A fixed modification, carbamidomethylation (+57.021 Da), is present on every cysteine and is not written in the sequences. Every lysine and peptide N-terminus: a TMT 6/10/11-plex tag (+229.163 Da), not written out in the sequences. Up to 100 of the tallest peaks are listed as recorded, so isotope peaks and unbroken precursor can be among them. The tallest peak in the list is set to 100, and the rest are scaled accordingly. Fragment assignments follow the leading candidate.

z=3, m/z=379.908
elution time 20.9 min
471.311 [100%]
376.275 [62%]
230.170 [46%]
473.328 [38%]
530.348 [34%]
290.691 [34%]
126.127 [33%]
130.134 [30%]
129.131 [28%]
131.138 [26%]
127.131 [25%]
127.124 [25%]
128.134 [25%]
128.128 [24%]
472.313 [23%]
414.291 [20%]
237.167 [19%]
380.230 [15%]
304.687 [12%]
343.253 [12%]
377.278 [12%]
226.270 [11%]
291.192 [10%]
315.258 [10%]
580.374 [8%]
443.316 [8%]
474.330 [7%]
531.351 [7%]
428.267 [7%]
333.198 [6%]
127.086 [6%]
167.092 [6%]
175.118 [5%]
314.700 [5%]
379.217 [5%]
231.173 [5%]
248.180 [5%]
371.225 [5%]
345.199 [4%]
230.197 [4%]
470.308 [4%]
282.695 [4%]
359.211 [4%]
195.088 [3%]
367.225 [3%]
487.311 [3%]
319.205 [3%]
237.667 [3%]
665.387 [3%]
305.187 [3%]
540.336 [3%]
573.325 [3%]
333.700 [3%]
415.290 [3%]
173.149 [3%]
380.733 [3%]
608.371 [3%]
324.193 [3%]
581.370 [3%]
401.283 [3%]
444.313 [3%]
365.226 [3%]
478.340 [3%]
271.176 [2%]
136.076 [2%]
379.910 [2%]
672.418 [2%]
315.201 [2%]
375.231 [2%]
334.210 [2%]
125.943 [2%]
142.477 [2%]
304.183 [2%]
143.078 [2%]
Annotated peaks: y1 = 376.275 | y2 = 473.328 | y2 2+ = 237.167 | y3 = 530.348 | y4 2+ = 334.210 | b1 = 343.253 | b2 = 414.291 | b3 = 471.311 | b4 = 608.371 | b4 2+ = 304.687 | b5 = 665.387 | b5 2+ = 333.198 | b5-H2O 2+ = 324.193 | a1 = 315.258 | a3 = 443.316 | a4 = 580.374 | parent 3+ = 379.910 | internal GH-CO = 167.092 | internal GH = 195.088 | cleaved tag = 230.170 | tag reporter = 126.127 | tag reporter = 127.124 | tag reporter = 127.131 | tag reporter = 128.128 | tag reporter = 128.134 | tag reporter = 129.131 | tag reporter = 130.134 | tag reporter = 131.138 | cleaved tag M+1 = 231.173 | y2 2+ M+1 = 237.667 | b4 2+ M+1 = 305.187 | b5 2+ M+1 = 333.700 | y1 M+1 = 377.278 | b2 M+1 = 415.290 | b3 M+1 = 472.313 | y2 M+1 = 474.330 | y3 M+1 = 531.351
Best hit: LAGHGPK
Confidence in the match: 0.99
Modified residues: only the fixed ones
Formula: C46[13C]8H90N12[15N]2O12
Calculated monoisotopic mass: 1136.7072 Da
Cleavages seen: 6 of 6
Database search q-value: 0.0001
Species: Homo sapiens
Measured neutral mass: 1136.702 Da
Residues the ladder does not order: none

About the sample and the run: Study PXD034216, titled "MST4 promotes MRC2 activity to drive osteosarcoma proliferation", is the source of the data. Taxonomy: Homo sapiens. The sample: strain: SaOS-2; material: osteosarcoma cells; tmt mix: MST4 overexpression and empty vector control, three replicates each. The protein sample was treated with trypsin for digestion. Peptides were fragmented with HCD and the spectra were recorded on Orbitrap Fusion.